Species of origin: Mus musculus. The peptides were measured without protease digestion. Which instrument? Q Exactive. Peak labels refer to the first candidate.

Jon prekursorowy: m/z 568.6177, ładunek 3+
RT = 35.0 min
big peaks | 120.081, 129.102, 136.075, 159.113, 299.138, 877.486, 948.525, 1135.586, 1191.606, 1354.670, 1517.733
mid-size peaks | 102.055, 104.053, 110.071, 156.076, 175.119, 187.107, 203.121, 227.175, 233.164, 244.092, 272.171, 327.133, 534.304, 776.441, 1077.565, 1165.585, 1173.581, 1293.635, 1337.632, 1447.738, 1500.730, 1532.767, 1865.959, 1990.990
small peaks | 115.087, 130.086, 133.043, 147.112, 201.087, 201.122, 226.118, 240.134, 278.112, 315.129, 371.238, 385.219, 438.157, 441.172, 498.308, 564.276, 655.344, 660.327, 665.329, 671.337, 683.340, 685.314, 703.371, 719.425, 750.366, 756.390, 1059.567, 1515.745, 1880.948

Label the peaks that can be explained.
175.119 (y1 +R), 272.171 (y2 +P), 371.238 (y3 +V), 534.304 (y4 +Y), 776.441 (y7 +GGK), 877.486 (y8 +T), 948.525 (y9 +A), 1077.565 (y10 +E), 1191.606 (y11 +N), 1354.670 (y12 +Y), 1517.733 (y13 +Y), 187.107 (b2 +SV), 1337.632 (y12-NH3), 750.366 (y13-H2O++), 159.113 (a2), 201.087 (int. EA), 244.092 (int. NE), 278.112 (int. YN), 299.138 (int. YY-CO), 315.129 (int. NEA), 327.133 (int. YY), 441.172 (int. YYN), 102.055 (imm. E), 136.075 (imm. Y)

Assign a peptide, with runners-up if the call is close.
1. SVYYNEATGGKYVPR - high, 99%

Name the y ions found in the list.
y1, y2, y3, y4, y7, y8, y9, y10, y11, y12 and y13.

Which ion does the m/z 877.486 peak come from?
The ion y8 accounts for m/z 877.486: the last 8 residues (TGGKYVPR), charge 1+.

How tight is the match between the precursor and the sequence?
Taking 568.6178 as the calculated m/z, the error equals -0.1 ppm.

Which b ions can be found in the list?
b2.